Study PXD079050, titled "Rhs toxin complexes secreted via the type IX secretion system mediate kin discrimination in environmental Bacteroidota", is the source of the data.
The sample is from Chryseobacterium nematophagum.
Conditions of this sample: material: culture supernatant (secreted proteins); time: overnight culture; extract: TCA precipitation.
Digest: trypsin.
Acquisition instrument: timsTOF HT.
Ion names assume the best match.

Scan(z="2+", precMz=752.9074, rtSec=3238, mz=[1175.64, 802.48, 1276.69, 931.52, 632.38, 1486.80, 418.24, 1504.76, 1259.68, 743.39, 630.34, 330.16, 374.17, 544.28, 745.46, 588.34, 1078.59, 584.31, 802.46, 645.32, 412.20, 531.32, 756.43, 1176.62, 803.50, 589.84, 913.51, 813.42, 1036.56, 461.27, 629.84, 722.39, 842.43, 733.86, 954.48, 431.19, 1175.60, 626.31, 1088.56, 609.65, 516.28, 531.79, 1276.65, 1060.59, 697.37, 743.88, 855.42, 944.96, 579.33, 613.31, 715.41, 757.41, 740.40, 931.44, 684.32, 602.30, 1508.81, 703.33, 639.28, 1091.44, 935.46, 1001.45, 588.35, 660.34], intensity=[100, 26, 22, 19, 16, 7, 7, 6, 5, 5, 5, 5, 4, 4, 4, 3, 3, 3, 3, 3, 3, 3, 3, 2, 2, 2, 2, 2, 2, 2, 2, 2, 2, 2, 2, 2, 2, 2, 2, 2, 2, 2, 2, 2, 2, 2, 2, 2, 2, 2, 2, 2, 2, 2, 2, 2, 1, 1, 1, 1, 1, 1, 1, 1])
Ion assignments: 330.16 is b(3), 374.17 is internal-PFE, 418.24 is y(4), 431.19 is internal-PFEG, 531.32 is y(5), 544.28 is internal-PFEGI, 579.33 is y(11)-H2O 2+, 629.84 is y(12)-H2O 2+, 630.34 is y(12)-NH3 2+, 632.38 is y(6), 703.33 is b(6), 745.46 is y(7), 802.48 is y(8), 855.42 is b(8)-H2O, 913.51 is y(9)-H2O, 931.52 is y(9), 1060.59 is y(10)-H2O, 1078.59 is y(10), 1175.64 is y(11), 1259.68 is y(12)-NH3, 1276.69 is y(12)
Proposed peptide: DLTPFEGITLGSVR [firm, 99%]
Modified residues: none
Elemental formula: C67H109N17O22
Theoretical neutral mass: 1503.7933 Da
Error: +4.6 ppm
Explained intensity: 71%